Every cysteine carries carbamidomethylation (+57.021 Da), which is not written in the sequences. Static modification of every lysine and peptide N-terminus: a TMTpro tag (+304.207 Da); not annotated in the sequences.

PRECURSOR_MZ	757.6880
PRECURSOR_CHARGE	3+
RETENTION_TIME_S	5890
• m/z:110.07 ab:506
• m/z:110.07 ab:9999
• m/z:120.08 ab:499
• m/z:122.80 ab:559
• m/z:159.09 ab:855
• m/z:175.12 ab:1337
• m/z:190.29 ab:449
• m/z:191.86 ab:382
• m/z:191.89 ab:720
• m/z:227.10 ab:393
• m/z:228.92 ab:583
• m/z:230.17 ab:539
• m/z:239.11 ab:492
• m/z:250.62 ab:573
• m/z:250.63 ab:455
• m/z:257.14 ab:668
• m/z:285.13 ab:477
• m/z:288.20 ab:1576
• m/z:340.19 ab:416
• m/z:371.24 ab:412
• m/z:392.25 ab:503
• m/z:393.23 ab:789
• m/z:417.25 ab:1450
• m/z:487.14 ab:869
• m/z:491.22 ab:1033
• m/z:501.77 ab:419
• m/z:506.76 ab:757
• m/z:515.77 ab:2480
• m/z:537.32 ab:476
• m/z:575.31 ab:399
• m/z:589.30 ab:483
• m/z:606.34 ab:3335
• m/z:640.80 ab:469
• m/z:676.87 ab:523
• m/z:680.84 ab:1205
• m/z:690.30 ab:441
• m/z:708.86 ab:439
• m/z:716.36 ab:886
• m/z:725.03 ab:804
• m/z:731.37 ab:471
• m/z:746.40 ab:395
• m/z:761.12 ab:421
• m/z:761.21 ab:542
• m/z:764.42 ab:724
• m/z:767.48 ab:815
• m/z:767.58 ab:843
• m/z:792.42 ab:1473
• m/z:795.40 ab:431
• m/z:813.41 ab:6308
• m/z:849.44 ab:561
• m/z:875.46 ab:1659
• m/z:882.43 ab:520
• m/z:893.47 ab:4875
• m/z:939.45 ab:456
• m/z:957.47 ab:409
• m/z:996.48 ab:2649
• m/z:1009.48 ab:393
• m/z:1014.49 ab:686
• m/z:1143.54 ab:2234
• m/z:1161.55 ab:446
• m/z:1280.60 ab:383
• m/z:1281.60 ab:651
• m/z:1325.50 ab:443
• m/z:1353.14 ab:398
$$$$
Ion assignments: {"175.12": "y1 +R", "288.20": "y2 +L", "417.25": "y3 +E", "716.36": "y6 +PSD", "813.41": "y7 +P", "392.25": "b1 +S", "606.34": "b3 +VD", "792.42": "b4 +W", "893.47": "b5 +T", "515.77": "b6²⁺ +H", "589.30": "b7²⁺ +F", "795.40": "y7-H2O", "882.43": "y8-H3PO4", "939.45": "y9-H3PO4", "996.48": "y10-H3PO4", "1143.54": "y11-H3PO4", "1280.60": "y12-H3PO4", "640.80": "y12-H3PO4²⁺", "875.46": "b5-H2O", "506.76": "b6-H2O²⁺", "680.84": "b10-H3PO4²⁺", "725.03": "precursor-H3PO4³⁺", "239.11": "TH internal", "257.14": "HF-CO internal", "285.13": "HF internal", "110.07": "imm. H", "120.08": "imm. F", "159.09": "imm. W"}
Best candidate: SVDWTHFGGS(ph)PPSDELR
Estimated confidence: near certain
Elemental formula: C91[13C]7H145N24[15N]2O34P; Calculated mass: 2270.0330 Da; Mass error: +4.0 ppm; Share of listed intensity explained: 72%; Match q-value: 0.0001; Protein match: Hamartin (Tsc1, Q9EP53); Species: Mus musculus; Observed mass: 2270.042 Da; Stretches of unproven order: V2-D3, G8-S10, P12-D14

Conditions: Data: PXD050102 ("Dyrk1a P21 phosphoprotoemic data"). Taxonomy: Mus musculus. Sample details: material: whole brain; time: postnatal day 21; extract: phosphopeptide immunoaffinity enrichment. Enzyme used for proteolysis: trypsin. Measured on Orbitrap Fusion (HCD).